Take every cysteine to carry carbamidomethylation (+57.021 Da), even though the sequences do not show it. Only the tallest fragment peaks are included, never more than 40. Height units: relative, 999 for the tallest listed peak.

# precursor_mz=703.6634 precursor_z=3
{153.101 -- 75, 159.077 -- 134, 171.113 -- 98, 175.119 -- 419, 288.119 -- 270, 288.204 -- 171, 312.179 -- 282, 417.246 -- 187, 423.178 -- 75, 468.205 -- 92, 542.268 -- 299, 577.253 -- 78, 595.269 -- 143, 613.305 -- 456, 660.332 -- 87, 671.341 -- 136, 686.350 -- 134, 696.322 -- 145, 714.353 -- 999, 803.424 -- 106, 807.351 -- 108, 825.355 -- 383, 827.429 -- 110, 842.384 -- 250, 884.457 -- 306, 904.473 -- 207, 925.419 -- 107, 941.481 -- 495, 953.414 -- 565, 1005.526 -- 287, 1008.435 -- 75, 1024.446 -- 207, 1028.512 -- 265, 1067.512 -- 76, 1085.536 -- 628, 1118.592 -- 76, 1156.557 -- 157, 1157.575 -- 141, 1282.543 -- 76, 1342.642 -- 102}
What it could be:
1) PMGHTATEQAGSGGLTATEHR (confidence 99%)
Modifications: none; Chemical formula: C85H137N29O32S; Monoisotopic mass: 2107.9705 Da; Mass error: -1.0 ppm; Matched intensity: 73%; Bond coverage: 15 of 20; Taxon: Streptomyces rimosus; Observed mass: 2107.968 Da; Order not shown by the fragments: P1-H4, T5-A6, T18-E19
Ions assigned: 175.119 -> y(1), 312.179 -> y(2), 542.268 -> y(4), 613.305 -> y(5), 714.353 -> y(6), 827.429 -> y(7), 884.457 -> y(8), 941.481 -> y(9), 1028.512 -> y(10), 1085.536 -> y(11), 1156.557 -> y(12), 423.178 -> b(4), 595.269 -> b(6), 696.322 -> b(7), 825.355 -> b(8), 953.414 -> b(9), 1024.446 -> b(10), 1282.543 -> b(14), 1067.512 -> y(11)-H2O, 577.253 -> b(6)-H2O, 807.351 -> b(8)-H2O, 468.205 -> b(9)-H2O++, 925.419 -> a(9), 171.113 -> int(GL)

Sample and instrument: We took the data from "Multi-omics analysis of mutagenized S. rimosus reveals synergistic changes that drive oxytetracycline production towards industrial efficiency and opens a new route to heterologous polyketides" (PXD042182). The specimen is from Streptomyces rimosus subsp. rimosus. Sample conditions: material: cells. Cleaved with trypsin. Mass spectrometer used: Q Exactive HF. Where isotope peaks gave a fragment's charge, it was converted to its singly charged m/z.